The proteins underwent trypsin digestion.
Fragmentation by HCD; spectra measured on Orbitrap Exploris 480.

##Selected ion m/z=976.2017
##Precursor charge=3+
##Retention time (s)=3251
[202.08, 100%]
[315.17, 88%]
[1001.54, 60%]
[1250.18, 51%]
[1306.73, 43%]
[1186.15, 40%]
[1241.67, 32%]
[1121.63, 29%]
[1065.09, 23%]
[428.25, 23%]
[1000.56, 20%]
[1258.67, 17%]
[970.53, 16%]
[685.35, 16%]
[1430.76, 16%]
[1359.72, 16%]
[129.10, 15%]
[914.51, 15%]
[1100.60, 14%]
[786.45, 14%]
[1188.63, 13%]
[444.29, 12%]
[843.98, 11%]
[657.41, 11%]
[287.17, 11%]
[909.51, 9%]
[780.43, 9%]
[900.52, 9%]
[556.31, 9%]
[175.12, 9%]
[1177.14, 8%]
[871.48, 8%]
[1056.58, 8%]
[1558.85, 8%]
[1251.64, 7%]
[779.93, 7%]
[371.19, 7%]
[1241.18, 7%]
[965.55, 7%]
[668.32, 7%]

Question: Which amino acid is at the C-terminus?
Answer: R, that is, arginine.

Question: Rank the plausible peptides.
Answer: SNILQELEAEIKKATASVSQENVGVIR
Confidence: 99%

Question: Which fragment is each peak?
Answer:
175.12 → y1
202.08 → b2
287.17 → a3
315.17 → b3
371.19 → LQE internal
428.25 → b4
444.29 → y4
556.31 → b5
657.41 → y6
668.32 → b6-NH3
685.35 → b6
779.93 → y15^2
780.43 → b7-H2O
786.45 → y7
843.98 → y16^2
871.48 → y24^3
900.52 → y17^2
914.51 → y8
970.53 → p-NH3^3
1000.56 → y19^2
1001.54 → y9
1056.58 → y20-NH3^2
1065.09 → y20^2
1100.60 → y10
1121.63 → y21^2
1177.14 → y22-H2O^2
1186.15 → y22^2
1241.18 → y23-H2O^2
1250.18 → y23^2
1258.67 → y12
1306.73 → y24^2
1359.72 → y13
1430.76 → y14
1558.85 → y15